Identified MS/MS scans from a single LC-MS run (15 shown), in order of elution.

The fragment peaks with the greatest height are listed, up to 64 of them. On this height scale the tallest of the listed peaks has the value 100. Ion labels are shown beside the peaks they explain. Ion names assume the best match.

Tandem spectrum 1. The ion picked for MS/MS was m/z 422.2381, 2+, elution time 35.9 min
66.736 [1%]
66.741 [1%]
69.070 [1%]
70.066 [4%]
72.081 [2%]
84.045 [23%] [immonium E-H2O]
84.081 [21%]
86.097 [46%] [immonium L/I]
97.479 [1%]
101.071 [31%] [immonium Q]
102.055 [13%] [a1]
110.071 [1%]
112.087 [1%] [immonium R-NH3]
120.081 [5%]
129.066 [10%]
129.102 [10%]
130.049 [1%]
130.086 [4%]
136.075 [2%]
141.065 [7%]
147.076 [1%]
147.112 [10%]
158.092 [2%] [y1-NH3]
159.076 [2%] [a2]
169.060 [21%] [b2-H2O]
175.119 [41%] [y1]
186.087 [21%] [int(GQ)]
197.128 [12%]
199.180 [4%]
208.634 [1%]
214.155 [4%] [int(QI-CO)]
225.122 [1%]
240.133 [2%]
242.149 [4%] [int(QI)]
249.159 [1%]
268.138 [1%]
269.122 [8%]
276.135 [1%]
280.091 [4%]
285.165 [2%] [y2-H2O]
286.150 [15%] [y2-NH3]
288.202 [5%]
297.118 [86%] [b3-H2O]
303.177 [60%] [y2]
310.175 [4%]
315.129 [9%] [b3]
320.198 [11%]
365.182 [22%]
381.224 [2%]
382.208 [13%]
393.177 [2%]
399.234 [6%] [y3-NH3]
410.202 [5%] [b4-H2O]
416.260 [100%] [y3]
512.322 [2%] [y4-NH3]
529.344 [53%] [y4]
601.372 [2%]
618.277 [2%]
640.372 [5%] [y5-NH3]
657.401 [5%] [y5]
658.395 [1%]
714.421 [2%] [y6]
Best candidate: EGQIIQR (0.99)
Modified residues: none
Monoisotopic mass: 842.4610 Da
Backbone bonds with an ion: 6 of 6
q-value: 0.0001
Source protein: Cell division control protein 53 (CDC53, Q12018)
Species: Saccharomyces cerevisiae

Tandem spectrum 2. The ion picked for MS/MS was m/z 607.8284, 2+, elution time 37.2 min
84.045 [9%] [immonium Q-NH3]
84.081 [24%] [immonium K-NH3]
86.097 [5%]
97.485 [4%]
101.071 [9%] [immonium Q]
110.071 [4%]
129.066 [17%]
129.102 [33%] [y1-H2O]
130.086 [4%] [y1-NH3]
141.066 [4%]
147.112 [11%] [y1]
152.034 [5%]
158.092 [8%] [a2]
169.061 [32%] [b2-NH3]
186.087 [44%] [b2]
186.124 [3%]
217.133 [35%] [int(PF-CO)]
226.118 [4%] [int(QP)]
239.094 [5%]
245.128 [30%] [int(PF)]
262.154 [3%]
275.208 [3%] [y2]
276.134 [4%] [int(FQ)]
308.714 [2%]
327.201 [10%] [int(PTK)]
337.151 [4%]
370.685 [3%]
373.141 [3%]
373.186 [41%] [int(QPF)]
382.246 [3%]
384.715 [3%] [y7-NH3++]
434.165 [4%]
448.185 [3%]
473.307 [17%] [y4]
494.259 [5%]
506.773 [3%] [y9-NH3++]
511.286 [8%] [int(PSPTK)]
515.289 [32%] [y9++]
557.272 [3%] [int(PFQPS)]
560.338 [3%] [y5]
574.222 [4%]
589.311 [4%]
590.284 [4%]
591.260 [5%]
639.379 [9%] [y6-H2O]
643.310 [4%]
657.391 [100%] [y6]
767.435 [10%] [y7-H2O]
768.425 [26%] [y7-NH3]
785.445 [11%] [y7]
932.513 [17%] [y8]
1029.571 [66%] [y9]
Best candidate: GQPFQPSPTKK (0.99)
Modified residues: none
Monoisotopic mass: 1213.6455 Da
Backbone bonds with an ion: 8 of 10
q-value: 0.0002
Source protein: Protein ECM21 (ECM21, P38167)
Species: Saccharomyces cerevisiae

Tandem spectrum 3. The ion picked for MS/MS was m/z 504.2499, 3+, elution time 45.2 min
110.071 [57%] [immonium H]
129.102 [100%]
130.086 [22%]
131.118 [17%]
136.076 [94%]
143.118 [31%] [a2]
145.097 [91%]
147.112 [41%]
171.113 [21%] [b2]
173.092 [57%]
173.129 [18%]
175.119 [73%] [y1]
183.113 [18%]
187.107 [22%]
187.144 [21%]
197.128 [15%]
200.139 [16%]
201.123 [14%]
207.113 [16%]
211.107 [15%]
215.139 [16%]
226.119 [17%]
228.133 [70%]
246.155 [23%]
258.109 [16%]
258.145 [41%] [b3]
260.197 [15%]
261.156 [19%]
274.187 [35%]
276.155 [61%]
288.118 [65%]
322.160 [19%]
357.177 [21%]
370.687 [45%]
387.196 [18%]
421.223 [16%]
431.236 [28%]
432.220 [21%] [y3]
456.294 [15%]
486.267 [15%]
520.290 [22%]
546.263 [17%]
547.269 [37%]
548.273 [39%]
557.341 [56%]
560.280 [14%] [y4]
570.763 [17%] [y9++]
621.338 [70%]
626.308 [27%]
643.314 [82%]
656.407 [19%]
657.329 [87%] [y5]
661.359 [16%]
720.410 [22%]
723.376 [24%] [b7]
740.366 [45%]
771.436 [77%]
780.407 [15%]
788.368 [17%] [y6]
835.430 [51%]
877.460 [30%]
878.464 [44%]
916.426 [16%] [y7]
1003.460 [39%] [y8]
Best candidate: VASLHSQMPQQER (0.90)
Modified residues: none
Monoisotopic mass: 1509.7358 Da
Backbone bonds with an ion: 10 of 12
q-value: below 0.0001
Source protein: ATP-dependent RNA helicase DBP8 (DBP8, P38719)
Species: Saccharomyces cerevisiae

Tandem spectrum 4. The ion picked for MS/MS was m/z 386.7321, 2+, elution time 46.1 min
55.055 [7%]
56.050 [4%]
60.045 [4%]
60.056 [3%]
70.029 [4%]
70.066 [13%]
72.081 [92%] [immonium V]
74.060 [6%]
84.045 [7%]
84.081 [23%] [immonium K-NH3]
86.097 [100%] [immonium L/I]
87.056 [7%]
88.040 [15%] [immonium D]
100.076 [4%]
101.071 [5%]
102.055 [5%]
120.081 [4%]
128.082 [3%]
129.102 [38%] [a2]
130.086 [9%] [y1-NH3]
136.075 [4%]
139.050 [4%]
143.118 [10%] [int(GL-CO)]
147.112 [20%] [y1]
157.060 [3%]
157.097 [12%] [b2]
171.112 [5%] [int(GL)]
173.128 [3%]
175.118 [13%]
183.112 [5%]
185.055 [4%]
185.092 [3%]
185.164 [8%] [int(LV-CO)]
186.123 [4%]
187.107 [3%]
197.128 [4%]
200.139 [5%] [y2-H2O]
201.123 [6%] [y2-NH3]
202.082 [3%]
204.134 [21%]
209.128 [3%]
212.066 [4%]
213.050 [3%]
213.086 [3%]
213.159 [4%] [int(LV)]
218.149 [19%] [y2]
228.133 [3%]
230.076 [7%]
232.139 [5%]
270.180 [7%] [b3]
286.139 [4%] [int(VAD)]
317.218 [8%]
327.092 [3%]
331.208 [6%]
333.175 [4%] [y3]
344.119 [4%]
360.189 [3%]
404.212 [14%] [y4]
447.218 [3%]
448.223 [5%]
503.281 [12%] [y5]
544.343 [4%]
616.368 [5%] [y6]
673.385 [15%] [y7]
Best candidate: VGLVADAK (0.99)
Modified residues: none
Monoisotopic mass: 771.4491 Da
Backbone bonds with an ion: 7 of 7
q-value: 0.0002
Source protein: Alanine/arginine aminopeptidase (AAP1, P37898)
Species: Saccharomyces cerevisiae

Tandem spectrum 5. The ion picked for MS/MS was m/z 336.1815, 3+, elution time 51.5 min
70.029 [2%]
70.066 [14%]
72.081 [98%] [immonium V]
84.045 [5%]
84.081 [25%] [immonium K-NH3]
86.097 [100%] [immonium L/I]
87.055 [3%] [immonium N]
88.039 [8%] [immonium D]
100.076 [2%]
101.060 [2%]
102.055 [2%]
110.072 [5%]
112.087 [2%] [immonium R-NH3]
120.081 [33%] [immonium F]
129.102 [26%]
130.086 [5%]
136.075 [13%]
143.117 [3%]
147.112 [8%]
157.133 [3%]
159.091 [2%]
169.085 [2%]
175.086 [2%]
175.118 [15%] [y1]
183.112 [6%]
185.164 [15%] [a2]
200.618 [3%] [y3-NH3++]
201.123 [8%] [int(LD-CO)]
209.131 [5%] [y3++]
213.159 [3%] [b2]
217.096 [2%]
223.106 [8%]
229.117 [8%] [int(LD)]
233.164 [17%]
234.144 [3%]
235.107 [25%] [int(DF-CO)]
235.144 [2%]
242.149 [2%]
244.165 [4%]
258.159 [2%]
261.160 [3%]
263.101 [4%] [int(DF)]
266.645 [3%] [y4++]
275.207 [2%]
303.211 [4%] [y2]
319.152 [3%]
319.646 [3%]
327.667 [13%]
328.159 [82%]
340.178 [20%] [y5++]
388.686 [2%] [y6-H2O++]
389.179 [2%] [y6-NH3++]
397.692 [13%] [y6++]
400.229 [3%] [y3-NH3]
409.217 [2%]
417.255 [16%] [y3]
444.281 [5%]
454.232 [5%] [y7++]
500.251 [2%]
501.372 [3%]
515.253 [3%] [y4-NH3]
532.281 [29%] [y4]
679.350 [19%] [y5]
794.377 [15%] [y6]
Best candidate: VLDFDNKR (0.99)
Modified residues: none
Monoisotopic mass: 1005.5243 Da
Backbone bonds with an ion: 7 of 7
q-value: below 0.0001
Source protein: E3 ubiquitin-protein ligase TOM1 (TOM1, Q03280)
Species: Saccharomyces cerevisiae

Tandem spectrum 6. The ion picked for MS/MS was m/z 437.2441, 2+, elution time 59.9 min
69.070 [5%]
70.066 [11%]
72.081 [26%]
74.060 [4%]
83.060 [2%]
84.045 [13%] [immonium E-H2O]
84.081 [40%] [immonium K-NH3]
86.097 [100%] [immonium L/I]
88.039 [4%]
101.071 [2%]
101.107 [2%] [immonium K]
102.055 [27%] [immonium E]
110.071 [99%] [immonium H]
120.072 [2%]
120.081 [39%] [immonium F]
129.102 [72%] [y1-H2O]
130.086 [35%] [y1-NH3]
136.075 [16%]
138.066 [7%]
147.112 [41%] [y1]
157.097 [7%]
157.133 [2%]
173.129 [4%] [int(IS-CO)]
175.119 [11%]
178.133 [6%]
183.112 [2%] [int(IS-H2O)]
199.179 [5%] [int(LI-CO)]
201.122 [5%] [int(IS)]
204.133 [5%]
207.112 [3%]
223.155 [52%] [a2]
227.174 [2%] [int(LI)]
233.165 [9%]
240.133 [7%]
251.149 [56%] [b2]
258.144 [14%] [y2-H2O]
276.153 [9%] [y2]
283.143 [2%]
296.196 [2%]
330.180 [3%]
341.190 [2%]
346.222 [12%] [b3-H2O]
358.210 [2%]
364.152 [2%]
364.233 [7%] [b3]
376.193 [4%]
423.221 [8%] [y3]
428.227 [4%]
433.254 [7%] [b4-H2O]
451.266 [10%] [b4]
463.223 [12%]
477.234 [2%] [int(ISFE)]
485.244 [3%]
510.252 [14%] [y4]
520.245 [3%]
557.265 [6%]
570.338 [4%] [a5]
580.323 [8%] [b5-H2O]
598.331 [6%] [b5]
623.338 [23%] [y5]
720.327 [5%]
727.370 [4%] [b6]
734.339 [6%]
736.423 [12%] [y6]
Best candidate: HLISFEK (0.99)
Modified residues: none
Monoisotopic mass: 872.4756 Da
Backbone bonds with an ion: 6 of 6
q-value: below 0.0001
Source protein: GDP-Man:Man(3)GlcNAc(2)-PP-Dol alpha-1,2-mannosyltransferase (ALG11, P53954)
Species: Saccharomyces cerevisiae

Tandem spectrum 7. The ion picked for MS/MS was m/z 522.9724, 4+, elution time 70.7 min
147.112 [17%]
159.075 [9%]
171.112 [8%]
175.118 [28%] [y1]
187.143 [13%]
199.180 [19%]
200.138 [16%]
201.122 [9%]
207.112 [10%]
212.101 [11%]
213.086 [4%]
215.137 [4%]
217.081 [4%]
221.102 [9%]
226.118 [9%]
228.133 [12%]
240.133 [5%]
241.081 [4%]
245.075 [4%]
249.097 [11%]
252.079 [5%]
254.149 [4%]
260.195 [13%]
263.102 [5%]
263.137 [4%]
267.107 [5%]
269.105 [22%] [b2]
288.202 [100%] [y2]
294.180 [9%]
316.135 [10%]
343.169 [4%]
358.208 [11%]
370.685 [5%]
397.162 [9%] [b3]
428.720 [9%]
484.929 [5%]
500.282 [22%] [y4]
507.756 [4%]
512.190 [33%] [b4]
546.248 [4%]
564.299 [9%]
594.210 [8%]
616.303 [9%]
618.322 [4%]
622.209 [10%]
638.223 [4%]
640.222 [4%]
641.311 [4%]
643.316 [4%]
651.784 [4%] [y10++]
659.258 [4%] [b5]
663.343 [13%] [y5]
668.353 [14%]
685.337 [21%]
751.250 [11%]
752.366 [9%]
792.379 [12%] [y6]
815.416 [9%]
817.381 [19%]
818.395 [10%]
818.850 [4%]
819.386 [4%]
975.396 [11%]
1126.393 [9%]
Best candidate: MHQDFQEDEHEYPDIR (0.99)
Modified residues: none
Monoisotopic mass: 2087.8643 Da
Backbone bonds with an ion: 10 of 15
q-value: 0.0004
Source protein: Protein-S-isoprenylcysteine O-methyltransferase (STE14, P32584)
Species: Saccharomyces cerevisiae

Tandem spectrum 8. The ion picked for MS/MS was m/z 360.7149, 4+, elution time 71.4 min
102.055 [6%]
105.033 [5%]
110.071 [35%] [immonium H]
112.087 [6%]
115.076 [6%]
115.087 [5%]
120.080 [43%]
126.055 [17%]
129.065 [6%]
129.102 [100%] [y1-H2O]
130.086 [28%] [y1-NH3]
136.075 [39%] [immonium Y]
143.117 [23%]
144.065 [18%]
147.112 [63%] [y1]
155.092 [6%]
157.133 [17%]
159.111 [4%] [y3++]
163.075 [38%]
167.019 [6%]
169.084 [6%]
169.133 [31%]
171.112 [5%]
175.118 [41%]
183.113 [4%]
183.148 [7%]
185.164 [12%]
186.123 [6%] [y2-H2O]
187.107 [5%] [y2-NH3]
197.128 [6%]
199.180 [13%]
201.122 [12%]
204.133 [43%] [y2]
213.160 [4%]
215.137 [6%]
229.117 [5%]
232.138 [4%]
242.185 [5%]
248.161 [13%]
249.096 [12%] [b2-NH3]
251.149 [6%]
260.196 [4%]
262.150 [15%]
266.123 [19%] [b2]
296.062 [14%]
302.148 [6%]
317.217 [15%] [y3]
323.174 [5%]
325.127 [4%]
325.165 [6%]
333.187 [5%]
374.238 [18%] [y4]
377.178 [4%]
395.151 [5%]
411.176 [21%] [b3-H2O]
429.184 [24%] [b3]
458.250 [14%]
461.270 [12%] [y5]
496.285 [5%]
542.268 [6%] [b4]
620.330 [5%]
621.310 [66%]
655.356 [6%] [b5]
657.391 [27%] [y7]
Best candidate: HQYILKPVSGLGK (0.99)
Modified residues: none
Monoisotopic mass: 1438.8296 Da
Backbone bonds with an ion: 10 of 12
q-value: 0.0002
Source protein: Intermembrane lipid transfer protein VPS13 (VPS13, Q07878)
Species: Saccharomyces cerevisiae

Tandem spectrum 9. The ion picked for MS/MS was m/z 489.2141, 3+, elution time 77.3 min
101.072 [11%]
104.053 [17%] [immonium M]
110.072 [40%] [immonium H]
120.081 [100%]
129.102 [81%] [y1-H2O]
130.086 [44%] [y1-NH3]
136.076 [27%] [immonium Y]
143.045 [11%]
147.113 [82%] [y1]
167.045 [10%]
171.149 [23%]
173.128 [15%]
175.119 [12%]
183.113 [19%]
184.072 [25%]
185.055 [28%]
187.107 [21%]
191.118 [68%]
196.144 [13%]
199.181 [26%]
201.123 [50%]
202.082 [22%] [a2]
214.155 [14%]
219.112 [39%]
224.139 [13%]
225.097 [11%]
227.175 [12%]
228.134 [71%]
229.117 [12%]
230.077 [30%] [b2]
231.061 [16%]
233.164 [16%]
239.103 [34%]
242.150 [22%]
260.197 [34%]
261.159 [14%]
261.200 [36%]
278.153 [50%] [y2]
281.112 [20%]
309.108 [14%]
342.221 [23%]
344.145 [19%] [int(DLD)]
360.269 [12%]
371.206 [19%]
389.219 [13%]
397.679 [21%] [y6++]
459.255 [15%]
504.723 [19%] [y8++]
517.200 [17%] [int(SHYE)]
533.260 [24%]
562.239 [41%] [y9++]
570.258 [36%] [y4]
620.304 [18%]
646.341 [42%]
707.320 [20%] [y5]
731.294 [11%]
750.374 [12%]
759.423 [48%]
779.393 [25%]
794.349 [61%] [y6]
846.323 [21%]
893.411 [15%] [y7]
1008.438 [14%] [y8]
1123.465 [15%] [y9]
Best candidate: NDLDDVSHYEMK (0.99)
Modified residues: none
Monoisotopic mass: 1464.6191 Da
Backbone bonds with an ion: 9 of 11
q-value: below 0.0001
Source protein: High-affinity glutamine permease (GNP1, P48813)
Species: Saccharomyces cerevisiae

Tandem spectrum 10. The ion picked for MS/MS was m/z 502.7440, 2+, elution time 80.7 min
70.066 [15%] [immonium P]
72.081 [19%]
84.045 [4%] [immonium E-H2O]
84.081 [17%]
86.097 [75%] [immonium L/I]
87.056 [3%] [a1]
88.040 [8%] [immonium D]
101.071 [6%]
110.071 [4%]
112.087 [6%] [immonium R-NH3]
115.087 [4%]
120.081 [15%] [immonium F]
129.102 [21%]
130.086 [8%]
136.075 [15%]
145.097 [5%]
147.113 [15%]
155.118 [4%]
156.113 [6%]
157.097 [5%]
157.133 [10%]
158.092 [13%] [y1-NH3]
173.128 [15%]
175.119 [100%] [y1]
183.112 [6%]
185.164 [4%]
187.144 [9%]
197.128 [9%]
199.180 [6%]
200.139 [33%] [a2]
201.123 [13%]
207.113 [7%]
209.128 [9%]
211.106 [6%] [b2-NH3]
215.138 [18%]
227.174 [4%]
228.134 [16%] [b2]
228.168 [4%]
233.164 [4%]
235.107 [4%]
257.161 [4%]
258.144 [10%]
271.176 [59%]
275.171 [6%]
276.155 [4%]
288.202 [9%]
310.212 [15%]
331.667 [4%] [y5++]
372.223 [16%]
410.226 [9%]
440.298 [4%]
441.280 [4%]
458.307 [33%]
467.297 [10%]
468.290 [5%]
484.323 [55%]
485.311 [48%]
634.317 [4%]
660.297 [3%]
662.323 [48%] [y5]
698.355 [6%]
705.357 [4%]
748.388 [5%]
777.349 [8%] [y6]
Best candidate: NLDPFNER (0.90)
Modified residues: none
Monoisotopic mass: 1003.4723 Da
Backbone bonds with an ion: 3 of 7
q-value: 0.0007
Source protein: Oligomycin resistance ATP-dependent permease YOR1 (YOR1, P53049)
Species: Saccharomyces cerevisiae

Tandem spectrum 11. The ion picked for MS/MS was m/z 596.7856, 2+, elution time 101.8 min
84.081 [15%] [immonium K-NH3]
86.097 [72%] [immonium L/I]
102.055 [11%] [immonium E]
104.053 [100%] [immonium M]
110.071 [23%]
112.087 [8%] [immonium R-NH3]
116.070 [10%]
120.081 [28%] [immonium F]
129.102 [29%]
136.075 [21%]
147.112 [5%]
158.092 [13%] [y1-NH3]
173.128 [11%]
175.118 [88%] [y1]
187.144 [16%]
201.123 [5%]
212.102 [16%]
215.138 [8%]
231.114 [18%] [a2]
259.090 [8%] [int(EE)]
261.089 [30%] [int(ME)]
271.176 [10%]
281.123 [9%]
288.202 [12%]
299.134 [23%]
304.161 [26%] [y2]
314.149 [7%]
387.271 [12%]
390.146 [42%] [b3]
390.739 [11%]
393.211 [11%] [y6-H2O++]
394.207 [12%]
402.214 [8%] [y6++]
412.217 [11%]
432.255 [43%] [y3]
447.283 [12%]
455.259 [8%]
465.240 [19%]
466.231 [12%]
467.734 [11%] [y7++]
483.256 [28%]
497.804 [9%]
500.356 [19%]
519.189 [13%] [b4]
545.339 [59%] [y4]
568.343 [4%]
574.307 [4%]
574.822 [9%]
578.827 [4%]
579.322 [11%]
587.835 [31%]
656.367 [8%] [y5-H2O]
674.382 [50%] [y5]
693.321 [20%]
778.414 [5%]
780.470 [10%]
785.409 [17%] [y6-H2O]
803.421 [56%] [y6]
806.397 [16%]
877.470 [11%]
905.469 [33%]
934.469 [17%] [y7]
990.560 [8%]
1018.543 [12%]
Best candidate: [Gln->pyro-Glu]-QFMEELKER (0.99)
Modified residues: cyclisation to pyroglutamate on the N-terminus
Monoisotopic mass: 1191.5594 Da
Backbone bonds with an ion: 7 of 8
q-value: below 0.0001
Source protein: Cell division control protein 3 (CDC3, P32457)
Species: Saccharomyces cerevisiae

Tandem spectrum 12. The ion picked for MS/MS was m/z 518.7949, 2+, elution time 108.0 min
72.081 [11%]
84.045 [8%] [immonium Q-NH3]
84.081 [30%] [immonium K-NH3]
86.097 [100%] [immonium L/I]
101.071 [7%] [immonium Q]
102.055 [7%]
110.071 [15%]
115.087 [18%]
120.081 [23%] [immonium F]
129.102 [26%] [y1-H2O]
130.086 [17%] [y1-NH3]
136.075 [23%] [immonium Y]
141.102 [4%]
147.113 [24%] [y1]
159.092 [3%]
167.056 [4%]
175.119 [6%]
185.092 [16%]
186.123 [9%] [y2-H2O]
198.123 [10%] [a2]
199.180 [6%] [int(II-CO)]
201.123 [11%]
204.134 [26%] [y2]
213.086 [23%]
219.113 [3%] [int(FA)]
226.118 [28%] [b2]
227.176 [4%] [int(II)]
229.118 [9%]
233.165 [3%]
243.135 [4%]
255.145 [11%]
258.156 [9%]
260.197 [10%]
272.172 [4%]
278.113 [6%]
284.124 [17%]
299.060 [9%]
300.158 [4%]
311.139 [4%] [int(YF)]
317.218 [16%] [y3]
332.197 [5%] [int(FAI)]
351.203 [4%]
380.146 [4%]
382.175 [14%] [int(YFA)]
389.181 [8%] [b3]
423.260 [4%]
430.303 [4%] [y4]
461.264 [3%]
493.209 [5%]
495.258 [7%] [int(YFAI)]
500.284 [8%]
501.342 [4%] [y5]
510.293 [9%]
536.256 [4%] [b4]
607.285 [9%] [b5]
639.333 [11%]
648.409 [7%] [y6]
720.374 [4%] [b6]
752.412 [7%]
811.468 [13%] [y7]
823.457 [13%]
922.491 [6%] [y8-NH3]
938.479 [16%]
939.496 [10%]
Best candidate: PQYFAIIGK (0.99)
Modified residues: none
Monoisotopic mass: 1035.5753 Da
Backbone bonds with an ion: 7 of 8
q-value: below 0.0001
Source protein: Trafficking protein particle complex subunit 20 (TRS20, P38334)
Species: Saccharomyces cerevisiae

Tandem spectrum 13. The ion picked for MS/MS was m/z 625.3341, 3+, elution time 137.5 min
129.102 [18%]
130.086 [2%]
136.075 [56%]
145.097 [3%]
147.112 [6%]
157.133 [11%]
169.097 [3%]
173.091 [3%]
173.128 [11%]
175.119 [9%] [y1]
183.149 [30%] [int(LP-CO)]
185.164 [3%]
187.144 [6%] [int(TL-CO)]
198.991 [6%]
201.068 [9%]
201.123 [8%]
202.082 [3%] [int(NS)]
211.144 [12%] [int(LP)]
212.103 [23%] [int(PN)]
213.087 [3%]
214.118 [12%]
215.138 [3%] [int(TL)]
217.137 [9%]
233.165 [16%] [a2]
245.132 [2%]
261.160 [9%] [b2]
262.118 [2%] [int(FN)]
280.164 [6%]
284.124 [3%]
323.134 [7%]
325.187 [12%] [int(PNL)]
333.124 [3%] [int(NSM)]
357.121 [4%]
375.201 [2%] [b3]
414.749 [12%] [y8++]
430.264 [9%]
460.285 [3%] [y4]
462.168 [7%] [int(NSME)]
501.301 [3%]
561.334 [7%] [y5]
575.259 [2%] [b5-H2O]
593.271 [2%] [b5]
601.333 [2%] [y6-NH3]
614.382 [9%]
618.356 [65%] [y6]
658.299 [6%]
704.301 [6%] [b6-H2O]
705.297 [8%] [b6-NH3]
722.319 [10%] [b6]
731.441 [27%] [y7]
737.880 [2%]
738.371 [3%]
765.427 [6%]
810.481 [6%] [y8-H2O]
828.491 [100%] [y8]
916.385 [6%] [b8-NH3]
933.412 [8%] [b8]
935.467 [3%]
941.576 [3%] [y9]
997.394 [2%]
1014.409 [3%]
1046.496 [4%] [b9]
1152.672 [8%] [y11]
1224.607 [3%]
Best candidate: IFNSMEPNLPIGTTLAR (0.99)
Modified residues: none
Monoisotopic mass: 1872.9768 Da
Backbone bonds with an ion: 11 of 16
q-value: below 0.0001
Source protein: U1 SNP1-associating protein 1 (USA1, Q03714)
Species: Saccharomyces cerevisiae

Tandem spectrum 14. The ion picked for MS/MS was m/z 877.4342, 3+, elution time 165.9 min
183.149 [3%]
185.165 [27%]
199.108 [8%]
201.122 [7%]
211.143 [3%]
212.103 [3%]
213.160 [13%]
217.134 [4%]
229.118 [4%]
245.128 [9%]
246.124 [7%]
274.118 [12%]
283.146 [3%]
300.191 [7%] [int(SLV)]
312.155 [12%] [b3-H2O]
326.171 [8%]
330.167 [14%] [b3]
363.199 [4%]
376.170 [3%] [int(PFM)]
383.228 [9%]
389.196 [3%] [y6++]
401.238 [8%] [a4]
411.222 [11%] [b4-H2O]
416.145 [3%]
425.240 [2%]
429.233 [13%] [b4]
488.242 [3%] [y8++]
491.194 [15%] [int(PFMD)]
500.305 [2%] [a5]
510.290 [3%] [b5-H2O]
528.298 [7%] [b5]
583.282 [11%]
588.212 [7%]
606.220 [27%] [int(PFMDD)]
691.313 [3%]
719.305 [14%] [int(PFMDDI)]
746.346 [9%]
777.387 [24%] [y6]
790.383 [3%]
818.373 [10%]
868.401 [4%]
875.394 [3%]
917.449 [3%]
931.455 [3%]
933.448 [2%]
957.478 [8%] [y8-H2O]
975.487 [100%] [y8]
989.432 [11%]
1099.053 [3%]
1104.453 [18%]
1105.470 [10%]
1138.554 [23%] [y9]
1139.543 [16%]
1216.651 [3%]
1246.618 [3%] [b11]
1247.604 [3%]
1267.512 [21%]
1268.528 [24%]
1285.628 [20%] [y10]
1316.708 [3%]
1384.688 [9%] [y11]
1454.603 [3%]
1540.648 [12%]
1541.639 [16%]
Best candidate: ESLVVPFMDDIVFYPTPNEVYR (0.90)
Modified residues: none
Monoisotopic mass: 2629.2774 Da
Backbone bonds with an ion: 8 of 21
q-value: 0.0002
Source protein: Nucleus-vacuole junction protein 2 (NVJ2, Q06833)
Species: Saccharomyces cerevisiae

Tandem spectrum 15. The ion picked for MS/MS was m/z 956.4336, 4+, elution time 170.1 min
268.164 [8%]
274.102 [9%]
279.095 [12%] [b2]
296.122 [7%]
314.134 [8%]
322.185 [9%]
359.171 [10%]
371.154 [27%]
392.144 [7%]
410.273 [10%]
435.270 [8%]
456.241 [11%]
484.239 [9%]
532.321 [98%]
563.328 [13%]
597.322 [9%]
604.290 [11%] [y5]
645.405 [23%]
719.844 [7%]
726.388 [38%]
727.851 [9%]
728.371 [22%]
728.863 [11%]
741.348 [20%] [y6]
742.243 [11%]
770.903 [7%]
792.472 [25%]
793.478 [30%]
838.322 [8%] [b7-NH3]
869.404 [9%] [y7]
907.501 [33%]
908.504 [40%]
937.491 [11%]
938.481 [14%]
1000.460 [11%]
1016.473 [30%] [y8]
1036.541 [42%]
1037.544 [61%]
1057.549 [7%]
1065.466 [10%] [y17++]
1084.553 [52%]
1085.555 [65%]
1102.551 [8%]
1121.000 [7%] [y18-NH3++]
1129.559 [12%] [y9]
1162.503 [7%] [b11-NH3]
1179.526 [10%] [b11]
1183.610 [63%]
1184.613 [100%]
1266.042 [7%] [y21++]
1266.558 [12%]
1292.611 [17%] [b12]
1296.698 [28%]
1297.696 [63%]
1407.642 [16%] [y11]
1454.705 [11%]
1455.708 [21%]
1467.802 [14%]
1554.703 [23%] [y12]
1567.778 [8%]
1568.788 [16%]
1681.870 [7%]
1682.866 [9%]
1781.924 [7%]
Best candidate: DYYGNEIGPLGISADQMTDEVFDYIFQHQDDVK (0.90)
Modified residues: none
Monoisotopic mass: 3821.7043 Da
Backbone bonds with an ion: 11 of 32
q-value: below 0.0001
Source protein: Leucine--tRNA ligase, cytoplasmic (CDC60, P26637)
Species: Saccharomyces cerevisiae

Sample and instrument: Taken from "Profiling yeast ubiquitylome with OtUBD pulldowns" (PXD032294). Sample organism: Saccharomyces cerevisiae. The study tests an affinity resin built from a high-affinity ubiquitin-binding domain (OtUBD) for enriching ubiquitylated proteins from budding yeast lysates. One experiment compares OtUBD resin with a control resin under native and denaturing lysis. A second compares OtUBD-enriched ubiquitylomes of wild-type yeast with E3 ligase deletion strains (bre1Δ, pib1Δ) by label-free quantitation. Recorded for this sample: material: whole cell lysate, affinity pulldown eluate; medium: YPD; time: mid-exponential phase. Proteins were digested with trypsin. For these measurements the instrument was Q Exactive.